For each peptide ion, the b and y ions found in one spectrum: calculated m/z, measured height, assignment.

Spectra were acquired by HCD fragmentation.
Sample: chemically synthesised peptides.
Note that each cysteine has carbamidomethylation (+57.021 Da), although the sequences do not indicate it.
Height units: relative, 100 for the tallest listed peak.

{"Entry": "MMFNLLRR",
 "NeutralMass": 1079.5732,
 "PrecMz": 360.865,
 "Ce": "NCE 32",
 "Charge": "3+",
 "mz": [175.119,409.753,475.274,336.219,671.431,279.198,444.304,557.388,331.220],
 "I": [100.0,78.0,69.0,16.0,9.0,6.0,5.0,4.0,3.0],
 "annotation": ["y1+","y6++","y7++","y5++","y5+","y4++","y3+","y4+","y2+"]}

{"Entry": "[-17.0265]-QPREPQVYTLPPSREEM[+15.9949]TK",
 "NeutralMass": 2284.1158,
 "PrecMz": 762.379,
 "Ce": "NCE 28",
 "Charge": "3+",
 "mz": [1090.520,545.763,818.416,719.347,1195.611,541.767,1082.526,409.711,491.243,993.467,360.177,981.479,494.236,1203.604,1304.651,147.113,734.361,1070.012,248.160,524.238,602.306,652.829,881.450,945.971,1019.489,896.451,395.196,497.237,783.895,1467.715],
 "I": [100.0,87.0,56.0,36.0,34.0,33.0,26.0,25.0,17.0,17.0,15.0,12.0,7.0,7.0,7.0,6.0,6.0,6.0,5.0,5.0,5.0,5.0,5.0,5.0,5.0,4.0,3.0,2.0,2.0,2.0],
 "annotation": ["y9+","y9++","b7+","b6+","b10+","b9++","b9+","b7++","b8++","y8+","b6++","b8+","b4+","y10+","y11+","y1+","y12++","b18++","y2+","y4+","y10++","y11++","b15++","b16++","b17++","y15++","y3+","y8++","y13++","y12+"]}

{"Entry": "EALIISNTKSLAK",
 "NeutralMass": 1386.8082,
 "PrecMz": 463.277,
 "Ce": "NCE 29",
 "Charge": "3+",
 "mz": [481.287,424.745,848.484,537.830,147.113,761.452,961.568,201.087,647.409,418.266,594.372,218.150,546.361,314.171,629.890],
 "I": [100.0,64.0,49.0,30.0,16.0,15.0,13.0,12.0,9.0,8.0,8.0,6.0,5.0,3.0,1.0],
 "annotation": ["y9++","y8++","y8+","y10++","y1+","y7+","y9+","b2+","y6+","y4+","y11++","y2+","y5+","b3+","y12++"]}

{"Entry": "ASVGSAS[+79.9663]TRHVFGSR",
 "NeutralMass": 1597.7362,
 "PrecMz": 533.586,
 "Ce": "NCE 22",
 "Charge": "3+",
 "mz": [671.307,720.841,642.796,159.076,764.357,315.166,466.241,480.262,563.761,599.280,258.145,517.724,565.309,567.259,402.198],
 "I": [100.0,38.0,16.0,13.0,8.0,5.0,5.0,5.0,4.0,4.0,2.0,2.0,2.0,2.0,1.0],
 "annotation": ["y12++","y13++","y11++","b2+","y14++","b4+","y4+","y8++","y9++","y10++","b3+","b10++","y5+","b11++","b5+"]}

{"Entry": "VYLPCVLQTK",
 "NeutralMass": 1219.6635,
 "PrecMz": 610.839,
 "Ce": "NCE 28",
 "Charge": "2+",
 "mz": [845.459,263.139,479.773,958.539,376.223,748.402,489.303,588.372,1121.602,248.160,374.705],
 "I": [100.0,73.0,28.0,21.0,12.0,5.0,4.0,3.0,3.0,2.0,1.0],
 "annotation": ["b7+","b2+","y8++","y8+","b3+","y6+","y4+","y5+","y9+","y2+","y6++"]}

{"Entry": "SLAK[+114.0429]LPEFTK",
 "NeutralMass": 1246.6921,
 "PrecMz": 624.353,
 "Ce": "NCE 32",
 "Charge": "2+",
 "mz": [621.324,734.408,1047.583,201.123,524.295,976.546,395.229,147.113,248.160,488.777,514.298,627.382,272.160,580.837],
 "I": [100.0,64.0,38.0,34.0,20.0,19.0,13.0,12.0,10.0,9.0,9.0,8.0,7.0,5.0],
 "annotation": ["y5+","y6+","y8+","b2+","y8++","y7+","y3+","y1+","y2+","y7++","b4+","b5+","b3+","y9++"]}

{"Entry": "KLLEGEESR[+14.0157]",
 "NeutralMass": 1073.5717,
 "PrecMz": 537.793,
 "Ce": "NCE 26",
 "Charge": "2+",
 "mz": [833.400,946.484,591.273,720.316,276.167,242.186,355.270,484.313,799.420,405.209,473.746,189.135,417.204,670.377],
 "I": [100.0,54.4,52.2,47.8,33.7,26.1,16.3,13.0,12.0,6.5,4.3,3.3,3.3,2.2],
 "annotation": ["y7+","y8+","y5+","y6+","y2+","b2+","b3+","b4+","b7+","y3+","y8++","y1+","y7++","b6+"]}

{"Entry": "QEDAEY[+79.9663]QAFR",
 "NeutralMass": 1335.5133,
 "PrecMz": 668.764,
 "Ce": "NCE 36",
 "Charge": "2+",
 "mz": [764.313,175.119,964.392,1079.419,893.355,393.224,521.283,322.187,258.108,1208.462,373.135],
 "I": [100.0,84.0,69.0,69.0,58.0,48.0,38.0,36.0,7.0,6.0,4.0],
 "annotation": ["y5+","y1+","y7+","y8+","y6+","y3+","y4+","y2+","b2+","y9+","b3+"]}